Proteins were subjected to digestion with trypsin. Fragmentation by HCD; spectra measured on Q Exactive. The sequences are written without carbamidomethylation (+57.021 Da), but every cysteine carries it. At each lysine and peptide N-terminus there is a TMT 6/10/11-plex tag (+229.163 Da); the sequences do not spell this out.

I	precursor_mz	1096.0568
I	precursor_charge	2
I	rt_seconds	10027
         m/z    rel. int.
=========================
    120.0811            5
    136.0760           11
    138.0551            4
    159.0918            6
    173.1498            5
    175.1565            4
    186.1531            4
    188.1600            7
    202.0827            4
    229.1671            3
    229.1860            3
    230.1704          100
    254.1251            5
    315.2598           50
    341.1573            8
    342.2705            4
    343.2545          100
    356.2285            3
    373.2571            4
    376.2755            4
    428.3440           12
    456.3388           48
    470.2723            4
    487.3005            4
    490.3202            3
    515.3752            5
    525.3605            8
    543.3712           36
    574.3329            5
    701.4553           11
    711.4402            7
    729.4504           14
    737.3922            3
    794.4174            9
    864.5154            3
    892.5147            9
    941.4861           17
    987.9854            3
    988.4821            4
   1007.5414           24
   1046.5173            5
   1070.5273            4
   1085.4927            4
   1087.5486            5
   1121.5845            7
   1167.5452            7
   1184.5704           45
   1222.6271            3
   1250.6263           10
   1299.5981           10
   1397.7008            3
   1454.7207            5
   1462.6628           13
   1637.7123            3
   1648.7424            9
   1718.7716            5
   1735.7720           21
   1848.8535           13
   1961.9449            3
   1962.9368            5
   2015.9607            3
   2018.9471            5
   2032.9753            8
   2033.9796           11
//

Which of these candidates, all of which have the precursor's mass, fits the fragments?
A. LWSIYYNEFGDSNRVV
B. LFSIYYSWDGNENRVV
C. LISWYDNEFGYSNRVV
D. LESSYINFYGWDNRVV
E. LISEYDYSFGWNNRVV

Option: C; peptide: LISWYDNEFGYSNRVV. The counts of b and y ions that match are 10 for A, 6 for B, 24 for C, 5 for D and 9 for E.

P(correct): 0.99
Explained peaks:
- 343.2545: b1
- 230.1704: cleaved tag
- 315.2598: a1
- 456.3388: b2
- 1184.5704: y10
- 543.3712: b3
- 1007.5414: b6
- 1735.7720: y14
- 941.4861: y8
- 729.4504: b4
- 1848.8535: y15
- 1462.6628: y12
- 428.3440: a2
- 701.4553: a4
- 136.0760: imm Y
- 1299.5981: y11
- 1250.6263: b8
- 794.4174: y7
- 1648.7424: y13
- 892.5147: b5
- 525.3605: b3-H2O
- 1167.5452: y10-NH3
- 1121.5845: b7
- 711.4402: b4-H2O
- 159.0918: imm W
- 515.3752: a3
- 574.3329: y5
- 120.0811: imm F
- 1087.5486: p-NH3(2+)
- 1454.7207: b10
- 988.4821: b14(2+) M+1
- 470.2723: y4-NH3
- 202.0827: internal SN
- 373.2571: y3
- 487.3005: y4
- 1070.5273: y9
- 1222.6271: a8
- 737.3922: y6
- 987.9854: b14(2+)
- 1397.7008: b9
- 356.2285: y3-NH3
- 864.5154: a5